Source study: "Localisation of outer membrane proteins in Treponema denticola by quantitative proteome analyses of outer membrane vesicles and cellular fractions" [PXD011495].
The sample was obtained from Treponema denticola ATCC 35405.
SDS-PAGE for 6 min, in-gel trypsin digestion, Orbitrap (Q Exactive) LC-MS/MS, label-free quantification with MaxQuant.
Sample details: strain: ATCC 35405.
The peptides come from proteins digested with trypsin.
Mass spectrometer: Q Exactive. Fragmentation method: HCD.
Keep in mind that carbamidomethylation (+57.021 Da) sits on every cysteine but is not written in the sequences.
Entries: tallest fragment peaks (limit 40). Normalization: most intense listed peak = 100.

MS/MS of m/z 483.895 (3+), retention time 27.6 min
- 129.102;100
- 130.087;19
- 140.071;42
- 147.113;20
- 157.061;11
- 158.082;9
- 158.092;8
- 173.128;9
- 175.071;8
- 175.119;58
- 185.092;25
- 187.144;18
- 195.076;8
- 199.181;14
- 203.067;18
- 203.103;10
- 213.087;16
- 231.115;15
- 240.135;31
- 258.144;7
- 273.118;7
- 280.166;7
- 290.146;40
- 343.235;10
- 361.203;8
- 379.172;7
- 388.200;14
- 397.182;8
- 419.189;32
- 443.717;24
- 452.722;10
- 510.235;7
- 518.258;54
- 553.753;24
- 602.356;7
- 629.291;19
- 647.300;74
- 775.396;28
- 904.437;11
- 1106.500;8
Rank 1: ETLSDEKEVEDR, probability 99%
Modified residues: none
Intensity explained: 60%
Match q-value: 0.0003
Organism: Treponema denticola
Stretches of unproven order: E1-L3
Fragment matches:
- 647.300: y5
- 175.119: y1
- 518.258: y4
- 290.146: y2
- 419.189: y3
- 240.135: EK-H2O internal
- 775.396: y6
- 443.717: y7-H2O++
- 553.753: y9++
- 629.291: y5-H2O
- 203.067: SD internal
- 213.087: b2-H2O
- 388.200: y6++
- 904.437: y7
- 203.103: a2
- 452.722: y7++
- 158.092: y1-NH3
- 175.071: SD-CO internal
- 1106.500: y9
- 510.235: y8++
- 258.144: EK internal
- 273.118: y2-NH3